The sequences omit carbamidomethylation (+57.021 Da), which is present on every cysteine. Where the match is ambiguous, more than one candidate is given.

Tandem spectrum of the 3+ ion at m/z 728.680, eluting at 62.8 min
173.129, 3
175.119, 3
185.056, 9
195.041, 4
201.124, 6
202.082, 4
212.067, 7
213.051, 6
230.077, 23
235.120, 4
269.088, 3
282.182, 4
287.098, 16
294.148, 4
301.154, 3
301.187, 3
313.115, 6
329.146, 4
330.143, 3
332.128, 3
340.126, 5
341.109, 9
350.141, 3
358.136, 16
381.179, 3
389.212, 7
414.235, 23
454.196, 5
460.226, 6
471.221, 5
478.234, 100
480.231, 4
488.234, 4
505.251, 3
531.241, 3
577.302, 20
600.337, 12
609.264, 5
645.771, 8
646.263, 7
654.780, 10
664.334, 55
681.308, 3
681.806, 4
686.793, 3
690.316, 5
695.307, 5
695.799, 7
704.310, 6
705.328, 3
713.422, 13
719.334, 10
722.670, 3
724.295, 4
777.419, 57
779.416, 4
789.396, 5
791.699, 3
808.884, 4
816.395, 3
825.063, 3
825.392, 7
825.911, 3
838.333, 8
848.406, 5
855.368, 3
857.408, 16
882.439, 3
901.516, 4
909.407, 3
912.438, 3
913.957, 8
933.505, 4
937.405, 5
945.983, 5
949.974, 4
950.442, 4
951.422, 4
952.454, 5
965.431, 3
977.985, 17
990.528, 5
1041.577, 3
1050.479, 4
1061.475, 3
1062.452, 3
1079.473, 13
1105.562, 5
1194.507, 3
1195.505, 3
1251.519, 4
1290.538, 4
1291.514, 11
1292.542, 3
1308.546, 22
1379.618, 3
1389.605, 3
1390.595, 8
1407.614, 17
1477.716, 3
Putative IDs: {"DNGALPHGSTEN[Deamidated]GGVLSVPSM[Oxidation]K": 0.98}
Mods: deamidation on N12 and oxidation on M21
Elemental formula: C90H146N26O35S
Bonds covered: 17 of 21
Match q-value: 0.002
Marked peaks: 173.129 int(LS-CO), 201.124 int(LS), 202.082 a2, 212.067 b2-H2O, 213.051 b2-NH3, 230.077 b2, 235.120 int(PH), 269.088 b3-H2O, 282.182 int(ALP), 287.098 b3, 294.148 y2, 329.146 int(N[Deamidated]GGV), 330.143 a4, 332.128 int(PSM[Oxidation]), 340.126 b4-H2O, 341.109 b4-NH3, 358.136 b4, 381.179 y3, 389.212 y7^2, 414.235 y4-CH4SO, 454.196 b5-NH3, 460.226 y4-H2O, 471.221 b5, 478.234 y4, 531.241 b11-H2O^2, 577.302 y5, 600.337 y6-CH4SO, 609.264 int(PHGSTE), 645.771 b14-H2O^2, 646.263 b14-NH3^2, 654.780 b14^2, 664.334 y6, 695.307 b15-H2O^2, 695.799 b15-NH3^2, 704.310 b15^2, 705.328 b7, 713.422 y7-CH4SO, 722.670 parent-H2O^3, 777.419 y7, 808.884 y16^2, 848.406 y17-H2O^2, 857.408 y17^2, 913.957 y18^2, 933.505 y9, 945.983 y20-CH4SO^2, 950.442 b10, 977.985 y20^2, 990.528 y10, 1061.475 b11-H2O, 1062.452 b11-NH3, 1079.473 b11, 1105.562 y11, 1194.507 b12, 1195.505 b12 iso1, 1251.519 b13, 1290.538 b14-H2O, 1291.514 b14-NH3, 1308.546 b14, 1379.618 a15, 1389.605 b15-H2O, 1390.595 b15-NH3, 1407.614 b15

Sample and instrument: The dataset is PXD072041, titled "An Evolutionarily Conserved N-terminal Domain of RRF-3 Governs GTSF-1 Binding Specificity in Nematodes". Organisms in this study: Caenorhabditis briggsae and Pristionchus pacificus. The study tests whether the nematode GTSF-1 binds the RNA-dependent RNA polymerase RRF-3, rather than PIWI, across nematode species, and maps the binding domain. Immunoprecipitation with mass spectrometry of GTSF-1 from gravid adult lysates of C. briggsae and P. pacificus was compared with rabbit IgG control pull-downs or gtsf-1 deletion animals, with 4 biological replicates. Recorded for this sample: material: whole animals (gravid adults); genotype: wild type; treatment: IgG control (rabbit IgG); time: adult; extract: immunoprecipitation. Protease used: trypsin. Spectra were recorded on Q Exactive Plus using HCD fragmentation.